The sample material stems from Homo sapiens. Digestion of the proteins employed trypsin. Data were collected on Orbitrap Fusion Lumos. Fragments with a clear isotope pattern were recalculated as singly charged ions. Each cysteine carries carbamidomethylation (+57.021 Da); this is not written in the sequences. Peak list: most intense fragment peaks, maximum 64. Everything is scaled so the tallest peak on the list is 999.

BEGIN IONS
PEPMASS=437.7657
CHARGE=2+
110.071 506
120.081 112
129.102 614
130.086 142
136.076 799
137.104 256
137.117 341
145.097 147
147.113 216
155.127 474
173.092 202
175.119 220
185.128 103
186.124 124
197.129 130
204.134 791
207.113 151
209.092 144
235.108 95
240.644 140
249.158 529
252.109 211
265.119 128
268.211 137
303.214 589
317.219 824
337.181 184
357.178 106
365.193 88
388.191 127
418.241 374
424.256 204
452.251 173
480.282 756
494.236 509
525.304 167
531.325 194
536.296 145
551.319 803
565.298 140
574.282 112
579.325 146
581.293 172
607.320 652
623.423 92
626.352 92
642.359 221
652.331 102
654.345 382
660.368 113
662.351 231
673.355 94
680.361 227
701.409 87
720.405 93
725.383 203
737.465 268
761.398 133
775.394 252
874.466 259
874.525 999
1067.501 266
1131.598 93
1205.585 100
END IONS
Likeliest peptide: HNLEIIK[Label:13C(6)15N(2)] 0.99
Formula: C33[13C]6H67N9[15N]2O11
Share of listed intensity explained: 26%
Cleavages seen: 6 of 6
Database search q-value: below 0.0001
Protein's organism: Homo sapiens
Precursor neutral mass: 873.517 Da
Order taken from the database: none
Assignments:
110.071  imm. H
137.117  y1-H2O
155.127  y1
252.109  b2
268.211  y2
357.178  NLE internal
365.193  b3
494.236  b4
579.325  a5
607.320  b5
623.423  y5
720.405  b6
737.465  y6
874.525  precursor